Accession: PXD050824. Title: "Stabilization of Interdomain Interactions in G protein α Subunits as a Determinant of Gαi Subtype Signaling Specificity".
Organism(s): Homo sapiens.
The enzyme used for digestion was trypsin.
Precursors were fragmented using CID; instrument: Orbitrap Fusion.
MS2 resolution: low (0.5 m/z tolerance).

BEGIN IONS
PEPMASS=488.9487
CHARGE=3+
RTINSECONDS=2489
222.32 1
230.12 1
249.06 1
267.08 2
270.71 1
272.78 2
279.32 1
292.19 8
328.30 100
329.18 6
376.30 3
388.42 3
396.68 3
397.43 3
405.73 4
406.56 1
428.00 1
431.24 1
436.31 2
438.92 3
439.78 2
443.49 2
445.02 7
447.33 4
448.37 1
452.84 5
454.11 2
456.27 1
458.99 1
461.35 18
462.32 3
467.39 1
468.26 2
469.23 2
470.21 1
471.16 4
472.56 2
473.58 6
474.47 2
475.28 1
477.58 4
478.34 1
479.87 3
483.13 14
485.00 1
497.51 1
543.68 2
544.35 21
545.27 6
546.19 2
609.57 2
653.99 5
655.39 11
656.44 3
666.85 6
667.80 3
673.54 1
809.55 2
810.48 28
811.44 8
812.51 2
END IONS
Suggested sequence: (tmt)-RGPDHQ(deam)PAK(tmt)
Confidence: 0.99
Other candidates: none in contention
Modified residues: a TMT 6/10/11-plex tag on the N-terminus, deamidation on Q6 and a TMT 6/10/11-plex tag on K9; Molecular formula: C58[13C]8H107N17[15N]2O18; Precursor mass error: -0.5 ppm; Share of listed intensity explained: 62%; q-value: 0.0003; Protein match: Zinc finger CCCH-type antiviral protein 1 (ZC3HAV1, Q7Z2W4); Position in protein: 696-704; Neutral mass: 1463.824 Da; Order not fixed by the main ion series: R1-D4, H5-Q6
Matched peaks:
  376.30 y1
  447.33 y2
  544.35 y3
  810.48 y5
  405.73 y5 2+
  655.39 b4
  328.30 b4 2+
  461.35 b6 2+
  483.13 p-H2O 3+
  448.37 y2 M+1
  811.44 y5 M+1